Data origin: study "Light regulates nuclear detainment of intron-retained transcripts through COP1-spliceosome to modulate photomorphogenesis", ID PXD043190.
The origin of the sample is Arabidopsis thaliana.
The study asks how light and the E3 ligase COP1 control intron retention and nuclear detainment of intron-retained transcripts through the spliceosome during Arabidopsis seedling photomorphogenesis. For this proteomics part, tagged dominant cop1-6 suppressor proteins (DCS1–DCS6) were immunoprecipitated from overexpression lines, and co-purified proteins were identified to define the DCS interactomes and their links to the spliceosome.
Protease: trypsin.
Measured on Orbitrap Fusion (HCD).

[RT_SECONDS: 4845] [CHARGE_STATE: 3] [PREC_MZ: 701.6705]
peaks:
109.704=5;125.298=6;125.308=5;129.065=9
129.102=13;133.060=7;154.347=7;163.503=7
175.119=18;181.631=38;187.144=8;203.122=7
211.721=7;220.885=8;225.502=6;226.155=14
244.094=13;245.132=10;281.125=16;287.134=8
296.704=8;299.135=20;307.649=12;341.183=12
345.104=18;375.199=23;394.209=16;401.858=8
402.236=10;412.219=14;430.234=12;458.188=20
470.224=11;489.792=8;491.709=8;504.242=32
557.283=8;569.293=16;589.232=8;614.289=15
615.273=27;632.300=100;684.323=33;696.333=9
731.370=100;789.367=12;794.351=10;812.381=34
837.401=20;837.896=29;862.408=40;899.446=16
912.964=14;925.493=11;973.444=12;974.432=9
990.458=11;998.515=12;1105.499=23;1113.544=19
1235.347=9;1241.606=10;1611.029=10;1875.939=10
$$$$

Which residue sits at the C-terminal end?
Arginine, written R.

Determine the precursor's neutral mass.
It comes to 2101.990 Da, via (m/z − 1.00728) × 3.

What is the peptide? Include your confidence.
1) GASTLPKDEVDQMVQEAER - 99%

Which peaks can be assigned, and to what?
175.12,y1
375.20,y3
504.24,y4
632.30,y5
731.37,y6
862.41,y7
990.46,y8
1105.50,y9
837.40,y14^2+
129.07,b2
430.23,b5
899.45,b9
998.52,b10
1113.54,b11
1241.61,b12
287.13,y2-17
614.29,y5-18
615.27,y5-17
307.65,y5-18^2+
973.44,y8-17
299.14,b4-18
412.22,b5-18
402.24,a5
226.16,int. PK
244.09,int. DQ
341.18,int. PKD
458.19,int. QEAE
470.22,int. PKDE
569.29,int. PKDEV
684.32,int. PKDEVD
837.90,y14^2+ 13C